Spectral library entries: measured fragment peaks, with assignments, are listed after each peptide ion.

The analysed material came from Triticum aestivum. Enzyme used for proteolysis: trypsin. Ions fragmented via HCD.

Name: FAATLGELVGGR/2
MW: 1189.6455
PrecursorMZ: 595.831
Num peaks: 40
110.071 58
120.081 813 Imm-F
129.103 80
136.076 94
145.098 40 internal AT-28
147.113 44
158.093 44 y1-17
159.093 44
169.134 299
173.093 73 internal AT
175.119 190 y1
187.144 84 internal TL-28
191.118 462 a2
197.129 184 internal TL-18
215.139 65 internal TL
219.113 679 b2
226.119 60 internal AAT-18
244.129 62 internal AAT
268.165 65
289.163 137 y3
290.151 132 b3
300.156 83 internal LGE
373.188 128 b4-18
388.231 113 y4
391.198 52 b4
501.317 204 y5
563.297 52
580.311 48
630.359 128 y6
687.380 999 y7
747.417 62
766.394 44
800.465 460 y8
880.440 83
901.511 362 y9
954.543 47 y10-18
972.550 440 y10
993.516 149
1043.587 110 y11
1092.585 55
Confidence: 99%

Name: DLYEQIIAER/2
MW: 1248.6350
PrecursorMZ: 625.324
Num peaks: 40
110.072 301
120.081 806
129.103 506
130.087 134
136.076 999 Imm-Y
143.119 73
147.113 245
155.082 123
159.092 76
172.108 118
175.119 349 y1
182.093 126
183.114 87
183.150 85
201.124 607 a2
215.141 95
219.150 336
221.129 320
228.136 107
229.118 238 b2
247.145 170
248.163 101
249.124 74
249.162 73
265.118 106 internal YE-28
293.115 111 internal YE
375.199 187 y3
476.276 84
488.284 279 y4
601.368 202 y5
623.350 98
712.403 98 y6-17
719.413 88
722.408 93
729.427 362 y6
835.497 86
858.471 398 y7
905.479 93
1004.534 103
1021.537 288 y8
Confidence: 99%